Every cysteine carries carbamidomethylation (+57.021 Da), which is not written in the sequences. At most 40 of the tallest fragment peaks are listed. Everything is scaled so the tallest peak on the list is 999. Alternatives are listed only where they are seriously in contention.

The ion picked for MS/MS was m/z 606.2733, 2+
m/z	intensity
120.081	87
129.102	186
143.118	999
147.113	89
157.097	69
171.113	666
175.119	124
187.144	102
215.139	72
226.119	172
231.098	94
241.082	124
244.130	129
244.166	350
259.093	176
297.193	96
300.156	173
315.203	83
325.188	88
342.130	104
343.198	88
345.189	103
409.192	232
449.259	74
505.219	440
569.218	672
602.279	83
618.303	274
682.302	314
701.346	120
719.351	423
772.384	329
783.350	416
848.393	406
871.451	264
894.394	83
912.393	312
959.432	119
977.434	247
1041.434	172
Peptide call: GLEETICSM(+15.99)R [very high, 99%]
Error: -0.1 ppm
Intensity explained: 69%
Neutral mass: 1210.532 Da
Peptide ends: one end was not made by the enzyme
Peak assignments: 143.118 (a2+), 171.113 (b2+), 175.119 (y1+), 187.144 (internal-TI-CO), 215.139 (internal-TI), 231.098 (internal-ET), 241.082 (internal-EE-H2O), 259.093 (internal-EE), 300.156 (b3+), 345.189 (y3-CH4SO+), 505.219 (y4-CH4SO+), 569.218 (y4+), 618.303 (y5-CH4SO+), 682.302 (y5+), 719.351 (y6-CH4SO+), 783.350 (y6+), 848.393 (y7-CH4SO+), 912.393 (y7+), 977.434 (y8-CH4SO+), 1041.434 (y8+)

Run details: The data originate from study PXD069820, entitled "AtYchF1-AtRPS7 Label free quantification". The origin of the sample is Arabidopsis thaliana. Proteolysis was carried out with trypsin. The spectra come from Orbitrap Fusion Lumos, and fragmentation was by HCD.